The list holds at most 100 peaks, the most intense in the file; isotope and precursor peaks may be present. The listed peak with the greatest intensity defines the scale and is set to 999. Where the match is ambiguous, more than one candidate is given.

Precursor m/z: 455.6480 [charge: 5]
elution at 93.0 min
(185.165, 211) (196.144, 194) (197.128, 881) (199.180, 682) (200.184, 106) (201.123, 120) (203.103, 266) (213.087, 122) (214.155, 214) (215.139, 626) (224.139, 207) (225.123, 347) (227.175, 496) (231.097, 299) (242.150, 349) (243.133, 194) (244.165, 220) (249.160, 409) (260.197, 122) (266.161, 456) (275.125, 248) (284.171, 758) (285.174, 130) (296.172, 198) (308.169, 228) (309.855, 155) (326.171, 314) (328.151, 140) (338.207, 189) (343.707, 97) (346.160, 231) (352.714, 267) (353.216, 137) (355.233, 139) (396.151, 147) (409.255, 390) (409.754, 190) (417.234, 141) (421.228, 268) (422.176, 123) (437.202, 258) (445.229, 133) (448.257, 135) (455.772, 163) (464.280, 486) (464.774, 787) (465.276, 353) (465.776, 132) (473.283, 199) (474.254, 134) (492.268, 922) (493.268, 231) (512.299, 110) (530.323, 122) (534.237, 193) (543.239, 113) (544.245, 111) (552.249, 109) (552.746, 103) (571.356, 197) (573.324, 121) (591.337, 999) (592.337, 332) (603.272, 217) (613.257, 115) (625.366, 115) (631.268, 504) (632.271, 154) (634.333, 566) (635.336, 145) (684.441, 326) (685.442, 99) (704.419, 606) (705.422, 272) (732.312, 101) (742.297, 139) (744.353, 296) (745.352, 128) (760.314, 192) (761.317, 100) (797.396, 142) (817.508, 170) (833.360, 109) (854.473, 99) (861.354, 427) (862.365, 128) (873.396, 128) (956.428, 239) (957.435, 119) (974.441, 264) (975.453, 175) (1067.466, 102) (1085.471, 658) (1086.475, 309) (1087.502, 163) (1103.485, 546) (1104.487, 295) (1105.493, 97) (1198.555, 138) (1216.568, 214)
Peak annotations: 284.171 y2+ +HK, 421.228 y3+ +H, 492.268 y4+ +A, 591.337 y5+ +V, 296.172 y5++, 704.419 y6+ +L, 352.714 y6++, 817.508 y7+ +L, 409.255 y7++, 473.283 y8++ +Q, 243.133 b2+ +EL, 974.441 b8+, 1103.485 b9+ +E, 552.249 b9++, 1216.568 b10+ +L, 266.161 y2-H2O+, 474.254 y4-H2O+, 464.774 y8-NH3++, 225.123 b2-H2O+, 326.171 b3-H2O+, 956.428 b8-H2O+, 1085.471 b9-H2O+, 543.239 b9-H2O++, 1198.555 b10-H2O+, 215.139 a2+, 199.180 int. LL-CO, 203.103 int. TE-CO, 213.087 int. TE-H2O, 214.155 int. LQ-CO, 227.175 int. LL, 231.097 int. TE, 242.150 int. LQ, 275.125 int. HH, 308.169 int. VAH, 346.160 int. AHH, 355.233 int. LLQ, 445.229 int. VAHH, 200.184 int. LL-CO iso1, 285.174 y2+ iso1, 353.216 y6++ iso1, 409.754 y7++ iso1, 465.276 y8-NH3++ iso1, 465.776 y8-NH3++ iso2, 493.268 y4+ iso1, 552.746 b9++ iso1, 592.337 y5+ iso1, 705.422 y6+ iso1, 957.435 b8-H2O+ iso1, 1086.475 b9-H2O+ iso1, 1104.487 b9+ iso1, 1105.493 b9+ iso2
Proposed peptide: ELTESEREELLQLLVAHHK, very strong, 99%
Modifications: none | Calculated monoisotopic mass: 2273.2016 Da | Intensity explained: 62% | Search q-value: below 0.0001 | Source protein: W2 domain-containing protein (NEMVEDRAFT_v1g218444, A7SW76)

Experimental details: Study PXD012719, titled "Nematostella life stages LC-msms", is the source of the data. The analysed material came from Nematostella vectensis. Protease used: trypsin. Mass spectrometer: Q Exactive. Fragmentation method: HCD.